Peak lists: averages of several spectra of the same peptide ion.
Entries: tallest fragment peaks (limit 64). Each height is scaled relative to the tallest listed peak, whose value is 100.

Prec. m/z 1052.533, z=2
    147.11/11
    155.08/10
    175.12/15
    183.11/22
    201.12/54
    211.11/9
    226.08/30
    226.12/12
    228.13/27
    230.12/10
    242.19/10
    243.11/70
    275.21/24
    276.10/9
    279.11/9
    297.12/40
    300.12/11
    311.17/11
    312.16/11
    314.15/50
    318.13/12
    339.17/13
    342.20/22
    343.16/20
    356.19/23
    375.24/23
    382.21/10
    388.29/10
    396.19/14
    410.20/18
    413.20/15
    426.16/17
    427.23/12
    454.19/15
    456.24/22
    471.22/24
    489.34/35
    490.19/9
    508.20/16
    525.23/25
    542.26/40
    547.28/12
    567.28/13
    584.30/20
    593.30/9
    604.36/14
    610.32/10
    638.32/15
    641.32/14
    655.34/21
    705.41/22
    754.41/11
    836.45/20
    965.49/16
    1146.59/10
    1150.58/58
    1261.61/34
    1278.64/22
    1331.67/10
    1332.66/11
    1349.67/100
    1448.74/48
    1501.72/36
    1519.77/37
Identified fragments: {"147.11": "y1 +K", "275.21": "y2 +K", "388.29": "y3 +L", "489.34": "y4 +T", "604.36": "y5 +D", "705.41": "y6 +T", "836.45": "y7 +M", "965.49": "y8 +E", "547.28": "y9 2+ +Q", "1150.58": "y10 +G", "1278.64": "y11 +Q", "1349.67": "y12 +A", "1448.74": "y13 +V", "1519.77": "y14 +A", "342.20": "b3 +IDL", "1261.61": "y11-NH3", "1331.67": "y12-H2O", "211.11": "b2-H2O", "567.28": "b5-H2O", "638.32": "b6-H2O", "201.12": "a2", "242.19": "LK internal", "300.12": "TDT-H2O internal", "314.15": "QGQ internal", "318.13": "TDT internal", "356.19": "VAQG internal", "490.19": "QEMT internal", "1332.66": "y12-H2O M+1"}
Best match: IDLN(deam)QAVAQGQEMTDTLKK, 95%
Modified residues: deamidation on N4
Calculated mass: 2103.0518 Da
Intensity explained: 51%
Cleavages seen: 15 of 18
Order not shown by the fragments: I1-L3, N4-Q5

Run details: The material is from Escherichia coli. How were the ions fragmented? By HCD.